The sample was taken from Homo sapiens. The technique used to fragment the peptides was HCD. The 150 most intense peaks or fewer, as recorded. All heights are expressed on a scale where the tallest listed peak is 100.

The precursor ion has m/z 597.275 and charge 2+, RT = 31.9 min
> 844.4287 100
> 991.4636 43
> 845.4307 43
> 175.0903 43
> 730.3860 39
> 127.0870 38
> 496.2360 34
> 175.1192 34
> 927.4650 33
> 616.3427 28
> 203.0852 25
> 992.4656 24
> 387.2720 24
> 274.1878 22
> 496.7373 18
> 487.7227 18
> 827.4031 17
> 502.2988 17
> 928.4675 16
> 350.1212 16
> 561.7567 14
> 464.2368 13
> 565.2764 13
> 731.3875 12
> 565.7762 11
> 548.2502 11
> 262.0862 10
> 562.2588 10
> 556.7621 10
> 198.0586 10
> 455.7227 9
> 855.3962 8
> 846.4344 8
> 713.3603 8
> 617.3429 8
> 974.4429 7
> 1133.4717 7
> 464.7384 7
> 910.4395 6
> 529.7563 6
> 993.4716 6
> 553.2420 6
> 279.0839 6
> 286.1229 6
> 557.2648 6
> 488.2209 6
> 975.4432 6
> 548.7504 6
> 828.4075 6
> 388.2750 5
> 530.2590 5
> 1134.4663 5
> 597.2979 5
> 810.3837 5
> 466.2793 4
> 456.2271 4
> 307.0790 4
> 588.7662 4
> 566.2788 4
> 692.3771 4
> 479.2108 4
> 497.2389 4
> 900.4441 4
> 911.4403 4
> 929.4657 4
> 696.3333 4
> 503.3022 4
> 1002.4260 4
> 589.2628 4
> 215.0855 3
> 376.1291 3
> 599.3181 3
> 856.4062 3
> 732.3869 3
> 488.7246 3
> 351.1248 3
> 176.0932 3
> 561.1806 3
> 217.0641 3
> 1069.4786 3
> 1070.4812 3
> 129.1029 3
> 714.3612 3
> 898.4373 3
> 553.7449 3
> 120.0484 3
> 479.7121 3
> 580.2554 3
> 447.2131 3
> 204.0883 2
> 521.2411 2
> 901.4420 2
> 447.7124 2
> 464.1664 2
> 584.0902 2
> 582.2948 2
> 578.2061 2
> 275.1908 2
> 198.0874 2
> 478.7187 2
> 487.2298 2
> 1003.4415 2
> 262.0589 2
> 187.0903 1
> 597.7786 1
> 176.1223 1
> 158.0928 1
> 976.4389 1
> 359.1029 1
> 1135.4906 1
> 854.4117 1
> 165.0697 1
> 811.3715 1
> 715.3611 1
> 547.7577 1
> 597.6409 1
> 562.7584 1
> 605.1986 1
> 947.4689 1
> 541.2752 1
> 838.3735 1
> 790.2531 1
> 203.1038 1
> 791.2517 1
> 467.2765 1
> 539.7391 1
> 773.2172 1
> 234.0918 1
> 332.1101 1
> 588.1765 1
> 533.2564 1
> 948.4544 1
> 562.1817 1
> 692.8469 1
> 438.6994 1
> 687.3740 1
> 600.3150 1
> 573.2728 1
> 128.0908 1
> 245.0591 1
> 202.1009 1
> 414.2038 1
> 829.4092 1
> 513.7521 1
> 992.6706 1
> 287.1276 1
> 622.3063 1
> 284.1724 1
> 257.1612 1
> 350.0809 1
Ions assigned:
- y(1) +R, 175.1192
- y(2) +V, 274.1878
- y(3) +L, 387.2720
- y(4) +D, 502.2988
- y(5) +N, 616.3427
- y(6) +N, 730.3860
- y(7) +N, 844.4287
- y(8) +M[+15.9949], 991.4636
- y(8) 2+, 496.2360
- y(9) 2+ +M, 561.7567
- b(2) +AM, 203.0852
- b(3) +M[+15.9949], 350.1212
- b(4) +N, 464.1664
- b(5) +N, 578.2061
- y(1)-NH3, 158.0928
- y(2)-NH3, 257.1612
- y(5)-NH3, 599.3181
- y(6)-NH3, 713.3603
- y(7)-NH3, 827.4031
- y(7)-NH3 2+, 414.2038
- y(8)-CH4SO, 927.4650
- y(8)-NH3, 974.4429
- y(8)-CH4SO 2+, 464.2368
- y(8)-H2O 2+, 487.2298
- y(8)-NH3 2+, 487.7227
- y(9)-CH4SO 2+, 529.7563
- y(9)-NH3 2+, 553.2420
- b(3)-CH4SO, 286.1229
- b(3)-H2O, 332.1101
- b(5)-NH3, 561.1806
- b(7)-NH3, 790.2531
- a(2), 175.0903
- p-CH4SO 2+, 565.2764
- p-NH3 2+, 588.7662
- internal M[+15.9949]N-CO, 234.0918
- internal M[+15.9949]N, 262.0862
- internal MM[+15.9949], 279.0839
- internal M[+15.9949]NN, 376.1291
- a(2) isotope, 176.0932
- y(1) isotope, 176.1223
- b(2) isotope, 204.0883
- y(2) isotope, 275.1908
- b(3)-CH4SO isotope, 287.1276
- b(3) isotope, 351.1248
- y(3) isotope, 388.2750
- y(8)-CH4SO 2+ isotope, 464.7384
- y(8)-NH3 2+ isotope, 488.2209
- y(8)-NH3 2+ 2nd isotope, 488.7246
- y(8) 2+ isotope, 496.7373
- y(8) 2+ 2nd isotope, 497.2389
- y(4) isotope, 503.3022
- y(9)-CH4SO 2+ isotope, 530.2590
- y(9)-NH3 2+ isotope, 553.7449
- b(5)-NH3 isotope, 562.1817
- y(9) 2+ isotope, 562.2588
- y(9) 2+ 2nd isotope, 562.7584
- p-CH4SO 2+ isotope, 565.7762
- p-CH4SO 2+ 2nd isotope, 566.2788
- p-NH3 2+ isotope, 589.2628
- y(5) isotope, 617.3429
- y(6)-NH3 isotope, 714.3612
- y(6)-NH3 2nd isotope, 715.3611
- y(6) isotope, 731.3875
- y(6) 2nd isotope, 732.3869
- b(7)-NH3 isotope, 791.2517
- y(7)-NH3 isotope, 828.4075
- y(7)-NH3 2nd isotope, 829.4092
- y(7) isotope, 845.4307
- y(7) 2nd isotope, 846.4344
- y(8)-CH4SO isotope, 928.4675
- y(8)-CH4SO 2nd isotope, 929.4657
- y(8)-NH3 isotope, 975.4432
- y(8)-NH3 2nd isotope, 976.4389
- y(8) isotope, 992.4656
- y(8) 2nd isotope, 993.4716
Best candidate: AMM[+15.9949]NNNDLVR
Estimated confidence: high
PTMs: oxidation on M3
Calculated mass: 1192.5329 Da
Explained intensity: 77%
Species: Homo sapiens
Precursor neutral mass: 1192.535 Da